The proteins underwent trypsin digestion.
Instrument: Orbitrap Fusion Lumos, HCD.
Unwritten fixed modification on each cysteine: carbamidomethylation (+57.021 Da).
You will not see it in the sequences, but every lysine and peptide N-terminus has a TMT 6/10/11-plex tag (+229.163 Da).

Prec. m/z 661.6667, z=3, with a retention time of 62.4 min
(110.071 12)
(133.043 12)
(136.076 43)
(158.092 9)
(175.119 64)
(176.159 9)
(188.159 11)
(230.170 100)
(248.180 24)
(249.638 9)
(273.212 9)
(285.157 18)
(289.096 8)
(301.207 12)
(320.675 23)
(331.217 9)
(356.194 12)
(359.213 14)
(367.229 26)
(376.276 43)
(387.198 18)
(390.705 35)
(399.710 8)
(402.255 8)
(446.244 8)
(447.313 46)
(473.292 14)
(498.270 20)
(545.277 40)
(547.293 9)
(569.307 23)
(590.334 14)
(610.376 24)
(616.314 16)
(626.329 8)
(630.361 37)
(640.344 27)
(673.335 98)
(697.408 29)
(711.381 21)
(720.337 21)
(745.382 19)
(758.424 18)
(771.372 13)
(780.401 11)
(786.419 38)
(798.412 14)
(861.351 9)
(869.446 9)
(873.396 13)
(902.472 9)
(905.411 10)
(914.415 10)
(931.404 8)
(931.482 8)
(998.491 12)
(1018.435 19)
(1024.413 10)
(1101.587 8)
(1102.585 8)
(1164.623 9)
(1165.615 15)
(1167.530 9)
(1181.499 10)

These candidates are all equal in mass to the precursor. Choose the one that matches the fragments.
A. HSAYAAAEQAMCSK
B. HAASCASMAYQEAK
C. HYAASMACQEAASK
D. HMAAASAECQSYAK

D fits best.

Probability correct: 99%
Peaks accounted for:
m/z 230.170: tag ion
m/z 447.313: y2
m/z 136.076: imm Y
m/z 376.276: y1
m/z 390.705: b6-H2O++
m/z 697.408: y4
m/z 640.344: b4
m/z 367.229: b1
m/z 610.376: y3
m/z 320.675: b4++
m/z 569.307: b3
m/z 711.381: b5
m/z 498.270: b2
m/z 285.157: b3++
m/z 798.412: b6
m/z 110.071: imm H
m/z 998.491: b8
m/z 356.194: b5++
m/z 133.043: imm C(cam)
m/z 780.401: b6-H2O
m/z 249.638: b2++
m/z 869.446: b7
m/z 399.710: b6++
Probably co-isolated: AEDAGIYSCGSTRPDR/3 at m/z 661.98, with y1 175.119, y3 387.198, b3 545.277, b4 616.314, b5 673.335, b6 786.419